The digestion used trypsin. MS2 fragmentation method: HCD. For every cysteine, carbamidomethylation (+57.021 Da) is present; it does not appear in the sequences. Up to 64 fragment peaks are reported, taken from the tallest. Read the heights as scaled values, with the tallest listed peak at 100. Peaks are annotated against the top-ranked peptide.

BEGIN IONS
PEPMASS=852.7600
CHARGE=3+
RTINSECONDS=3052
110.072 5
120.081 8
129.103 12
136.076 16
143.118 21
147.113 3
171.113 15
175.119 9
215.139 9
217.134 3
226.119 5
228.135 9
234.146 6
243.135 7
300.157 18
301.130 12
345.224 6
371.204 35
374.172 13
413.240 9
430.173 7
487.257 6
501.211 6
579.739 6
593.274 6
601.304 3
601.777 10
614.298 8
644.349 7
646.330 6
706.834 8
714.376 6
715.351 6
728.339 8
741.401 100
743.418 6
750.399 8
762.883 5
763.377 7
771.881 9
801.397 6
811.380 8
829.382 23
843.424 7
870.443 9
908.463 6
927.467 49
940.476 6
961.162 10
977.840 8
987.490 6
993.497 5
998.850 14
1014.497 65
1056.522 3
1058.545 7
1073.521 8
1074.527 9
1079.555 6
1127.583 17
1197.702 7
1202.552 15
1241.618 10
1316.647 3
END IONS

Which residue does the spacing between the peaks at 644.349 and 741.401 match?
For a gap of 97.052, the match is proline (P), with residue mass 97.053.

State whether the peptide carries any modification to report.
No, none to report.

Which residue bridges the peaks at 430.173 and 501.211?
The gap is 71.038, which matches alanine (A), residue mass 71.037.

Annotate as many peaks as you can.
175.119 [y1 +R] | 345.224 [y3 +GL] | 644.349 [y6 +GNQ] | 741.401 [y7 +P] | 371.204 [y7^2+] | 870.443 [y8 +E] | 927.467 [y9 +G] | 1014.497 [y10 +S] | 1127.583 [y11 +L] | 1241.618 [y12 +N] | 301.130 [b2 +YH] | 430.173 [b3 +E] | 501.211 [b4 +A] | 614.298 [b5 +L] | 728.339 [b6 +N] | 829.382 [b7 +T] | 1202.552 [b10 +PFE] | 601.777 [b10^2+] | 715.351 [b12^2+ +LN] | 771.881 [b13^2+ +L] | 811.380 [b7-H2O] | 706.834 [b12-NH3^2+] | 762.883 [b13-H2O^2+] | 763.377 [b13-NH3^2+] | 143.118 [int(GL-CO)] | 171.113 [int(GL)] | 215.139 [int(EL-CO)] | 228.135 [int(LN)] | 243.135 [int(EL)] | 374.172 [int(PFE)] | 487.257 [int(PFEL)] | 110.072 [immonium H] | 120.081 [immonium F] | 136.076 [immonium Y]

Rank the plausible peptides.
1. YHEALNTPFELNLSGEPGNQGLR (secure)

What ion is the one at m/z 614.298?
The peak at m/z 614.298 is the ion b5, which here means the first 5 residues (YHEAL), charge 1+.

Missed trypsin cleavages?
None present.

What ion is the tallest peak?
The peak at m/z 741.401 is assigned to y7, which represents the last 7 residues (PGNQGLR), charge 1+.

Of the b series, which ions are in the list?
b2, b3, b4, b5, b6, b7, b10, b12 and b13.